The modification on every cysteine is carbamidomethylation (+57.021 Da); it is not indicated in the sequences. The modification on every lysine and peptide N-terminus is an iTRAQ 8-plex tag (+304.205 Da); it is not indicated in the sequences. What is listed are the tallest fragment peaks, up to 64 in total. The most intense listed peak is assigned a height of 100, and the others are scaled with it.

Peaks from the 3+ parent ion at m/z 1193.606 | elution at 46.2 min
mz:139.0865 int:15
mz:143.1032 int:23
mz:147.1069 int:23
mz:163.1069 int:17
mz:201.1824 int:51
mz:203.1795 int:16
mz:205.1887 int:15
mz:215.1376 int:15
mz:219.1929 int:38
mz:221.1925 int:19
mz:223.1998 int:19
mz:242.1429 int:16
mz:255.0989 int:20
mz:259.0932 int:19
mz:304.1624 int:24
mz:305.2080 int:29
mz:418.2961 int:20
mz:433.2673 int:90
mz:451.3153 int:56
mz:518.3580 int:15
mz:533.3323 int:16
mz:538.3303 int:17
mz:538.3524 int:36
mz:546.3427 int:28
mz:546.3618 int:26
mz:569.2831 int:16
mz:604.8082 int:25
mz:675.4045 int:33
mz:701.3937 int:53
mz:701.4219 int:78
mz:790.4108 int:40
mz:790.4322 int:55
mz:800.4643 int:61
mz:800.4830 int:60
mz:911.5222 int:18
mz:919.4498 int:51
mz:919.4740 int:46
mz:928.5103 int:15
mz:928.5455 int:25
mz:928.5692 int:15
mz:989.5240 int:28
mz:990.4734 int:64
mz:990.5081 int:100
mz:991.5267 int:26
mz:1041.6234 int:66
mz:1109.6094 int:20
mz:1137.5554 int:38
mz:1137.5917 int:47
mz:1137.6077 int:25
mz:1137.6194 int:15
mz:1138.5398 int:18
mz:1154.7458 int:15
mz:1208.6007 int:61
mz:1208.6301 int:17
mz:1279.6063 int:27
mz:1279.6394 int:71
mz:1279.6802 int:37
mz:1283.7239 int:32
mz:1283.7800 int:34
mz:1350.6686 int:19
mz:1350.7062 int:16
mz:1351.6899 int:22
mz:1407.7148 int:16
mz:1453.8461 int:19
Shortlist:
* QIEDEAFAAAGGSAASDDDGIEILQVYSK: 0.99
Modifications: only the fixed ones
Formula: C141[13C]14H244N38[15N]2O56
Calculated monoisotopic mass: 3577.7885 Da
Bonds covered: 18 of 28
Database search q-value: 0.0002
Neutral mass: 3577.796 Da
Residues whose order the peaks leave open: G12-D19, G20-I23
Explained peaks: 433.27 -> b1; 451.32 -> y1; 518.36 -> a2; 538.35 -> y2; 546.36 -> b2; 675.40 -> b3; 701.42 -> y3; 790.43 -> b4; 800.48 -> y4; 911.52 -> y5-17; 919.47 -> b5; 928.55 -> y5; 990.51 -> b6; 1041.62 -> y6; 1137.56 -> b7; 1208.60 -> b8; 1279.64 -> b9; 1350.67 -> b10; 1407.71 -> b11; 1453.85 -> y10

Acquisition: Sample organism: Arachis hypogaea. The sample: run type: fraction series; material: shell; extract: high-pH reversed-phase peptide fraction; itraq channels: mixed treatment conditions. Digested with trypsin. Source instrument: TripleTOF 5600.